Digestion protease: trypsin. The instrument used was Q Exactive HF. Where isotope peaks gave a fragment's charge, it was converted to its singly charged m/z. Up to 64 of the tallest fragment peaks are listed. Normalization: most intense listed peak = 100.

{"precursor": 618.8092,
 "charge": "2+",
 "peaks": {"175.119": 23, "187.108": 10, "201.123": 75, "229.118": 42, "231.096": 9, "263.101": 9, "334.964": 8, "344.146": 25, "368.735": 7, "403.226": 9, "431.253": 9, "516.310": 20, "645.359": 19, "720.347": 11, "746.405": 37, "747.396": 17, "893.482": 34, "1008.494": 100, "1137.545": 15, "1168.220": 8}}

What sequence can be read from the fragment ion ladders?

Precursor at m/z 618.8092 and 2+, hence neutral mass 1235.604 Da.

y ladder as read from the C-terminus, with water plus a proton (19.018) as the base:
y1 175.119: +156.101 = R
y3 403.226: +228.107 = a mass that would fit D + L/I, or E + V, or M + P
y4 516.310: +113.084 = L/I
y5 645.359: +129.049 = E
y6 746.405: +101.046 = T
y7 893.482: +147.077 = F
y8 1008.494: +115.012 = D
y9 1137.545: +129.051 = E
Subtracting the last y ion from MH+: 99.07 = V

The b-ion series, read from the N-terminus, with a start of 1.007 (one proton):
b2 229.118: +228.111 = a mass that would fit D + L/I, or E + V, or M + P
b3 344.146: +115.028 = D

Result: VEDFTEL[228.107 Da]R, incomplete where a mass is shown. Mass does not tell L from I, so L stands for either.

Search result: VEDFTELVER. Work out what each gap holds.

Gap 228.107 -> VE (228.111)
Its calculated mass is 1235.603 Da, and the precursor gives 1235.604.

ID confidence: secure, 99%
Peaks accounted for: [(175.119, "y1"), (403.226, "y3"), (516.310, "y4"), (645.359, "y5"), (746.405, "y6"), (893.482, "y7"), (1008.494, "y8"), (1137.545, "y9"), (229.118, "b2"), (344.146, "b3"), (201.123, "a2"), (231.096, "internal TE"), (263.101, "internal DF")]